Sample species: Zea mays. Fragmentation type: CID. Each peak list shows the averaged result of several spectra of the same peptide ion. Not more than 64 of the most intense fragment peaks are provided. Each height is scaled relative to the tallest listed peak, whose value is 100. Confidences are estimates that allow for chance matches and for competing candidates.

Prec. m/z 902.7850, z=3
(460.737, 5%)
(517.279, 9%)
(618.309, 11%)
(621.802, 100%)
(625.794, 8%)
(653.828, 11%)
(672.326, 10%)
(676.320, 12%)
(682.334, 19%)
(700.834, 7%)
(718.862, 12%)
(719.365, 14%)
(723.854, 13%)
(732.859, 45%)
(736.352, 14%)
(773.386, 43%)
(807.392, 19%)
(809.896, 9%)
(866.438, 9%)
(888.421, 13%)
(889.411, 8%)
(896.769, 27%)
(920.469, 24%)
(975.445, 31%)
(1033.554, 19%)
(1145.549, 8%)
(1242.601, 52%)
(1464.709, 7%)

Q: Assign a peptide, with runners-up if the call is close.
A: {"LHEGEAVALISDAGTPGISDPGMELAR": "near certain"}

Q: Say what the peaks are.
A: 460.737 -> b9 2+ | 517.279 -> b10 2+ | 618.309 -> b12 2+ | 621.802 -> y12 2+ | 653.828 -> b13 2+ | 672.326 -> y13 2+ | 682.334 -> b14 2+ | 700.834 -> y14 2+ | 723.854 -> b15-H2O 2+ | 732.859 -> b15 2+ | 736.352 -> b7 | 773.386 -> y7 | 807.392 -> b8 | 809.896 -> b17 2+ | 866.438 -> b18 2+ | 888.421 -> y8 | 889.411 -> y8 13C | 896.769 -> parent-H2O 3+ | 920.469 -> b9 | 975.445 -> y9 | 1033.554 -> b10 | 1145.549 -> y11 | 1242.601 -> y12 | 1464.709 -> b15

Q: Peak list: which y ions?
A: y7, y8, y9, y11, y12, y13 and y14.